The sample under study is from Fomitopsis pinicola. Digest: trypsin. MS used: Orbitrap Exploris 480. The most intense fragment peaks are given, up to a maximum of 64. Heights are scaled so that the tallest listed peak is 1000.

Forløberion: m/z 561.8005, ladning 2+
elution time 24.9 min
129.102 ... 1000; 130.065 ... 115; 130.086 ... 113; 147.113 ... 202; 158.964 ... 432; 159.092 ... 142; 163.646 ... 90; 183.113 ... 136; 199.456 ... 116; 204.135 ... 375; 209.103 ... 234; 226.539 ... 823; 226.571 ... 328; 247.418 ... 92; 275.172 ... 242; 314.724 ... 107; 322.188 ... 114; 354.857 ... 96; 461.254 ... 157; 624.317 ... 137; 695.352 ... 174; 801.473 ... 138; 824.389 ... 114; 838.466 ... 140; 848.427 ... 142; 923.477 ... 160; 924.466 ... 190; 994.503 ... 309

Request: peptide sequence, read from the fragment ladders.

The precursor's neutral mass is 1121.586 Da, given m/z 561.8005 and charge 2+.

y series read C-terminus first; origin at water plus a proton (19.018):
y1 147.113: +128.095 = K
y2 204.135: +57.022 = G
y3 275.172: +71.037 = A
y4 461.254: +186.082 = W
y5 624.317: +163.063 = Y
y6 695.352: +71.035 = A
y7 824.389: +129.037 = E
y9 994.503: +170.114 = a gap that fits A + V, or G + L/I (order open)
From: last y ion; to: whole peptide (MH+); difference: 128.09 = K

Together the steps give K{170.114}EAYWAGK, with each open stretch written as its mass.

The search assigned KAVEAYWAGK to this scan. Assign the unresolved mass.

170.114 = AV (calculated 170.106)
Whole peptide: calculated 1121.587 Da, measured 1121.586.

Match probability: 0.99
Labelled peaks:
129.102: y1-H2O
130.086: y1-NH3
147.113: y1
159.092: Imm-W
183.113: b2-NH3
204.135: y2
275.172: y3
461.254: y4
624.317: y5
695.352: y6
824.389: y7
848.427: b7
994.503: y9